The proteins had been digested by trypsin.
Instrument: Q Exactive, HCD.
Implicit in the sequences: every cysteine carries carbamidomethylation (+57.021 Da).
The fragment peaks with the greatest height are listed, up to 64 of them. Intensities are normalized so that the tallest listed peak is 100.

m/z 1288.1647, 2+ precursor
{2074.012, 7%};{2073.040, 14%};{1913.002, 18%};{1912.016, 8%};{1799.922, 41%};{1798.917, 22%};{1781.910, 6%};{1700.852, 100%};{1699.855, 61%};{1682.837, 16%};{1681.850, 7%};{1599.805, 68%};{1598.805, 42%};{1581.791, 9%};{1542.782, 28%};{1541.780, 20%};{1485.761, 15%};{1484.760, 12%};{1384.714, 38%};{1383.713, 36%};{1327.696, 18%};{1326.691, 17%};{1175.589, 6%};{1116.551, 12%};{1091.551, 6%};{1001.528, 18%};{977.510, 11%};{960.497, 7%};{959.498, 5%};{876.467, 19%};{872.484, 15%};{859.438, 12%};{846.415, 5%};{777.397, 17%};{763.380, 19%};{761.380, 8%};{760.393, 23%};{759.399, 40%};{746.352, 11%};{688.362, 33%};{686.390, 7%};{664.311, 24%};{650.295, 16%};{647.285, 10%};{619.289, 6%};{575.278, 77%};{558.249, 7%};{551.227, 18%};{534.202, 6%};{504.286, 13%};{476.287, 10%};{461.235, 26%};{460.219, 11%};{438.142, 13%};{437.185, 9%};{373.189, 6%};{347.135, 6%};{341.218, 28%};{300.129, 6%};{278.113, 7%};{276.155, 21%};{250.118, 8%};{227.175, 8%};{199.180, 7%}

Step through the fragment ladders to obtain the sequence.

The precursor ion at m/z 1288.1647 carries charge 2+, so its neutral mass is 2574.315 Da.

Reading the y ions from the C-terminus, with water plus a proton (19.018) as the start:
y2 276.155: +257.137 = possibly E + K, or R + T (order not shown)
y4 461.235: +185.080 = possibly A + N, or G + Q (order not shown)
y5 575.278: +114.043 = N
y6 688.362: +113.084 = L/I
y7 759.399: +71.037 = A
y8 872.484: +113.085 = L/I
y9 1001.528: +129.044 = E
y10 1116.551: +115.023 = D
y12 1326.691: +210.140 = possibly L/I + P (order not shown)
y13 1383.713: +57.022 = G
y14 1484.760: +101.047 = T
y15 1541.780: +57.020 = G
y16 1598.805: +57.025 = G
y17 1699.855: +101.050 = T
y18 1798.917: +99.062 = V
y19 1912.016: +113.099 = L/I
Remaining mass between the last y ion and MH+: 663.31 = unidentified residues

The b series is read from the N-terminus and starts from a proton (1.007):
b2 227.175: +226.168 = tentatively L/I + L/I
b3 341.218: +114.043 = N
b4 504.286: +163.068 = Y
b5 664.311: +160.025 = C(+57.02)
b6 777.397: +113.086 = L/I
b7 876.467: +99.070 = V
b8 977.510: +101.043 = T
b 1091.551: +114.041 = tentatively N, or G + G

These steps get as far as [226.168 Da]NYCLVTGGTG[210.140 Da]DELALN[185.080 Da][257.137 Da], leaving the gaps open. I and L are not distinguished.

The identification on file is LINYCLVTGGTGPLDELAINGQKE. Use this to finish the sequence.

- LI: calculated 226.168, observed 226.168
- PL: calculated 210.137, observed 210.140
- GQ: calculated 185.080, observed 185.080
- KE: calculated 257.138, observed 257.137
Total: 2574.300 Da calculated, 2574.315 Da from the precursor.

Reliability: 0.99
Fragment assignments: 199.18 (a2) | 227.18 (b2) | 250.12 (NY-28 internal) | 276.16 (y2) | 278.11 (NY internal) | 300.13 (NGQ internal) | 341.22 (b3) | 373.19 (CLV internal) | 437.19 (YCL internal) | 438.14 (NYC internal) | 461.24 (y4) | 476.29 (a4) | 504.29 (b4) | 551.23 (INYC internal) | 558.25 (y5-17) | 575.28 (y5) | 647.29 (b5-17) | 664.31 (b5) | 688.36 (y6) | 759.40 (y7) | 777.40 (b6) | 859.44 (b7-17) | 872.48 (y8) | 876.47 (b7) | 959.50 (b8-18) | 977.51 (b8) | 1001.53 (y9) | 1091.55 (b10) | 1116.55 (y10) | 1326.69 (y12) | 1327.70 (y12 M+1) | 1383.71 (y13) | 1384.71 (y13 M+1) | 1484.76 (y14) | 1485.76 (y14 M+1) | 1541.78 (y15) | 1542.78 (y15 M+1) | 1598.81 (y16) | 1599.81 (y16 M+1) | 1681.85 (y17-18) | 1682.84 (y17-17) | 1699.86 (y17) | 1700.85 (y17 M+1) | 1798.92 (y18) | 1799.92 (y18 M+1) | 1912.02 (y19)